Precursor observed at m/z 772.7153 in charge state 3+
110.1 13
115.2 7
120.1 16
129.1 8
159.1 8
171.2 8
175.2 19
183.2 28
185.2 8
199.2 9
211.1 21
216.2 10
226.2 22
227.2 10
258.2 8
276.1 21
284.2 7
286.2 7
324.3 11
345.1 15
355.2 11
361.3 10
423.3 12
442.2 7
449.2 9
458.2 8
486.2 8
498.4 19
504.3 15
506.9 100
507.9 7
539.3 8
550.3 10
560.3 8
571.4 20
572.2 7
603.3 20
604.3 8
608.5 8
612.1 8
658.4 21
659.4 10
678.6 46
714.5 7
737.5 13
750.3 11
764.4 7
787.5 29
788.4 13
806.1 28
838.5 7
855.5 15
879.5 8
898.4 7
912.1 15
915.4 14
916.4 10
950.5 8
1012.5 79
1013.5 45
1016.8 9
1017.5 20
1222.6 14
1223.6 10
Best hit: GAM[Oxidation]LDVFSQEPLPQESPLWR, 0.99
Calculated mass: 2315.1256 Da | Explained intensity: 54% | Cleavages seen: 13 of 19 | Measured neutral mass: 2315.124 Da | Order taken from the database: G1-A2, L4-D5, S8-E10, P11-L12, P17-L18
Assignments:
110.1 13 unknown
115.2 7 unknown
120.1 16 F immonium
129.1 8 b2
159.1 8 W immonium
171.2 8 unknown
175.2 19 y1
183.2 28 unknown
185.2 8 unknown
199.2 9 unknown
211.1 21 unknown
216.2 10 unknown
226.2 22 unknown
227.2 10 unknown
258.2 8 b3-H2O
276.1 21 b3
284.2 7 unknown
286.2 7 y4 2+
324.3 11 unknown
345.1 15 unknown
355.2 11 unknown
361.3 10 y2
423.3 12 unknown
442.2 7 unknown
449.2 9 unknown
458.2 8 y7 2+
486.2 8 b5-H2O
498.4 19 unknown
504.3 15 b5
506.9 100 y8 2+
507.9 7 unknown
539.3 8 unknown
550.3 10 unknown
560.3 8 unknown
571.4 20 y4
572.2 7 y4 M+1
603.3 20 b6
604.3 8 b6 M+1
608.5 8 unknown
612.1 8 y10 2+
658.4 21 y5
659.4 10 y5 M+1
678.6 46 unknown
714.5 7 unknown
737.5 13 unknown
750.3 11 b7
764.4 7 unknown
787.5 29 y6
788.4 13 y6 M+1
806.1 28 unknown
838.5 7 unknown
855.5 15 unknown
879.5 8 unknown
898.4 7 unknown
912.1 15 unknown
915.4 14 y7
916.4 10 y7 M+1
950.5 8 unknown
1012.5 79 y8
1013.5 45 y8 M+1
1016.8 9 unknown
1017.5 20 unknown
1222.6 14 y10
1223.6 10 y10 M+1

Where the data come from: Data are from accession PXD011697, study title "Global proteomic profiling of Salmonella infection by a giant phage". The origin of the sample is Salmonella phage SPN3US. The sample: material: cells; medium: M9CA medium with glucose. Proteins were subjected to digestion with trypsin. Measured on Orbitrap Fusion Lumos. MS2 resolution: low (0.5 m/z tolerance).